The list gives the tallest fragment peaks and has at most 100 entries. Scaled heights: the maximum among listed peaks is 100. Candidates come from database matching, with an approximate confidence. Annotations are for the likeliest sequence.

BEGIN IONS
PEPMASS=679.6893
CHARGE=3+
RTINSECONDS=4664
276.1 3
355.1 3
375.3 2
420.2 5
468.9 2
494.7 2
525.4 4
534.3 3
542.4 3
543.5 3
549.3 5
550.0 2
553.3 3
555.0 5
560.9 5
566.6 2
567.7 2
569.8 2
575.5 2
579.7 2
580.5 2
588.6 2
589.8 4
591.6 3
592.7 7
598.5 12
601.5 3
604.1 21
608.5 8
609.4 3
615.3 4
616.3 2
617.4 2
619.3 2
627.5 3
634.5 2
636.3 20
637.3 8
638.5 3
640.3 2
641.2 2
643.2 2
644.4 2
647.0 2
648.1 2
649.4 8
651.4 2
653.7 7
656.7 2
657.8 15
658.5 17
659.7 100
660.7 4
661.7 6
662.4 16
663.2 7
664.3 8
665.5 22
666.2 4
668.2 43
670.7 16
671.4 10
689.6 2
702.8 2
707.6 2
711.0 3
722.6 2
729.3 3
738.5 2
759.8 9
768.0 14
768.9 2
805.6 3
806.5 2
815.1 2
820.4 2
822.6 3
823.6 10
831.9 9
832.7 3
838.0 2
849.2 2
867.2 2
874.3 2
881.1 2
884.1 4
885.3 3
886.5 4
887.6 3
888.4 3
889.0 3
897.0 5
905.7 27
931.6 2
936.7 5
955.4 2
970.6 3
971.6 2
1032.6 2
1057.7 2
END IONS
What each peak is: 707.6 is y6; 768.0 is y13(2+); 831.9 is y14(2+); 905.7 is y15(2+); 604.1 is y15(3+); 375.3 is b3
Sequences that fit:
1. QVFQNEK(+43.01)ALNDVLNHPK [90%]
Modifications: carbamylation on K7
Elemental formula: C89H141N27O28
Intensity explained: 12%
Backbone bonds with an ion: 4 of 16
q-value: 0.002
Source protein: ATP synthase subunit delta (atpH, P37811)
Location: 36-52
Species: Bacillus subtilis

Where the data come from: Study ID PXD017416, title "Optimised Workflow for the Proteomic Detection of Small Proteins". The biological material was derived from Bacillus subtilis subsp. subtilis str. 168. Sample conditions: strain: 168 trp+; material: cells; extract: Lys-C digest; method: LTQ Orbitrap Elite, CID. The data were collected using CID fragmentation. Low-resolution MS/MS; allow 0.5 m/z on fragment masses.